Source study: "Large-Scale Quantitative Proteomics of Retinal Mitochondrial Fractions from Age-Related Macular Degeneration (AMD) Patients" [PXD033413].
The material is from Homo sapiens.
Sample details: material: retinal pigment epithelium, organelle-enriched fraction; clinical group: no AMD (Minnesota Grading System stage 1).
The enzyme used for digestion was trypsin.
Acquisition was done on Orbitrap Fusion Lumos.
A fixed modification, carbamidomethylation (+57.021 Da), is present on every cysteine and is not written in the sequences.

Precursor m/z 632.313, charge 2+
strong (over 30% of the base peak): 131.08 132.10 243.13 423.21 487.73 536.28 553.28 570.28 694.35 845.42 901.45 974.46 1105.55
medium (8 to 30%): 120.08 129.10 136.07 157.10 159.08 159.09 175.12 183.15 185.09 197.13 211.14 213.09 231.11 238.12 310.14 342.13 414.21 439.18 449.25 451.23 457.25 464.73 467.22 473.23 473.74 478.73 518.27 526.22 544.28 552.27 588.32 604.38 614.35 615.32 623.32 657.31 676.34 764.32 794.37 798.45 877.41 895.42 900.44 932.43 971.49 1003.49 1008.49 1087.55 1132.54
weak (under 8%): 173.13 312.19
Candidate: ASPLTHSPPDEL (confidence 99%)
PTMs: none
Chemical formula: C55H86N14O20
Calculated monoisotopic mass: 1262.6143 Da
Matched intensity: 57%
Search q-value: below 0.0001
Source protein: Protein canopy homolog 3 (CNPY3, Q9BT09)
Protein's organism: Homo sapiens
Precursor neutral mass: 1262.611 Da
Fragment ions: {"132.10": "y1", "473.23": "y4", "570.28": "y5", "657.31": "y6", "794.37": "y7", "895.42": "y8", "1008.49": "y9", "1105.55": "y10", "553.28": "y10²⁺", "159.08": "b2", "694.35": "b7", "1003.49": "b10", "1132.54": "b11", "243.13": "y2-H2O", "552.27": "y5-H2O", "877.41": "y8-H2O", "1087.55": "y10-H2O", "544.28": "y10-H2O²⁺", "238.12": "b3-H2O", "676.34": "b7-H2O", "131.08": "a2", "623.32": "precursor-H2O²⁺", "157.10": "int. SP-CO", "183.15": "int. PL-CO", "185.09": "int. SP", "211.14": "int. PL", "213.09": "int. PD", "310.14": "int. PPD", "312.19": "int. PLT", "342.13": "int. PDE", "439.18": "int. PPDE", "449.25": "int. PLTH", "536.28": "int. PLTHS"}